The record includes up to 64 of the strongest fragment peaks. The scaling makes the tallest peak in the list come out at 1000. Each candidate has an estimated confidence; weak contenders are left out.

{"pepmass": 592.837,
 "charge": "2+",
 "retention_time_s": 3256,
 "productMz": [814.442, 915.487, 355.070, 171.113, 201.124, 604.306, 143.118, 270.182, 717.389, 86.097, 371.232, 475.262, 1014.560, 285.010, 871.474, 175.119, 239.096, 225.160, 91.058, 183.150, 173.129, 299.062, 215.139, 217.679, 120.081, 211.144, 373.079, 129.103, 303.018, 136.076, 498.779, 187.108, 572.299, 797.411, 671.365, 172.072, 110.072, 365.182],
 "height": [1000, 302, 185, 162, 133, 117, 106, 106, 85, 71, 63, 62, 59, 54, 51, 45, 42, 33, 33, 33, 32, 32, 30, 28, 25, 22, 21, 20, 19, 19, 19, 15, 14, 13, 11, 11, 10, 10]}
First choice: GIVTPIEAQTR
Posterior probability: 99%
Modified residues: none | Formula: C51H89N15O17 | Share of listed intensity explained: 78% | Bonds covered: 7 of 10 | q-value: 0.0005 | Source protein: RNA-binding protein 10 (RBM10, P98175) | Position in protein: 883-893 | Neutral mass: 1183.659 Da | Order not fixed by the main ion series: G1-I2, A8-T10
Matched peaks:
86.097 immonium L/I
143.118 a(2)
171.113 b(2)
173.129 VT-CO internal
175.119 y(1)
183.150 PI-CO internal
201.124 VT internal
211.144 PI internal
270.182 b(3)
371.232 b(4)
475.262 y(4)
498.779 y(9)-H2O++
604.306 y(5)
717.389 y(6)
797.411 y(7)-NH3
814.442 y(7)
915.487 y(8)
1014.560 y(9)

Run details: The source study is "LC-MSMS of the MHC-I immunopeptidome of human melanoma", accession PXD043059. The sample comes from Homo sapiens. The sample: extract: MHC class I immunoprecipitated peptides. The analysis was done without digesting the sample with a protease. Analysis was carried out on orbitrap.